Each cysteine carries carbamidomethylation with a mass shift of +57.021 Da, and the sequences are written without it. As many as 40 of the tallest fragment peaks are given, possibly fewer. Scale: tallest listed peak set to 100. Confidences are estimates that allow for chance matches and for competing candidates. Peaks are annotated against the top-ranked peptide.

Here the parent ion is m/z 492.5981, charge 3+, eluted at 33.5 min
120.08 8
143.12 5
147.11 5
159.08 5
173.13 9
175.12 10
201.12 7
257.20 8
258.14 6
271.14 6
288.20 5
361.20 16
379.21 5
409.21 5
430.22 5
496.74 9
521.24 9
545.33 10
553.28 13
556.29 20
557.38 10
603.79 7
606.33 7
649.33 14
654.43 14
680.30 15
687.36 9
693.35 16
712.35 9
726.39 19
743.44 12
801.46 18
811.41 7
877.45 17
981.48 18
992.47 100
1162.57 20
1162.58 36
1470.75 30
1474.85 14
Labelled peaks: 992.47 [y8], 1162.57 [y10], 877.45 [y7], 649.33 [y5], 553.28 [y9^2], 173.13 [a2], 521.24 [y4], 496.74 [y8^2], 201.12 [b2], 258.14 [int. SLG], 430.22 [y7-18^2], 147.11 [y1]
Potential peptides: {"LSLGIDEVKDCVK": "99%"}
Molecular formula: C63H110N16O22S
Monoisotopic mass: 1474.7701 Da
Precursor error: +1.6 ppm
Matched intensity: 38%
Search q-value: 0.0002
Precursor neutral mass: 1474.772 Da

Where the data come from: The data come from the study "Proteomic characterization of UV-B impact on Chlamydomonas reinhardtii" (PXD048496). Material from Chlamydomonas reinhardtii was analysed. Conditions of this sample: material: cells, membrane-enriched pellet; treatment: UV-B; time: 16 h; medium: High Salt Medium. Proteins were digested with trypsin. Tandem mass spectra were obtained on Q Exactive HF.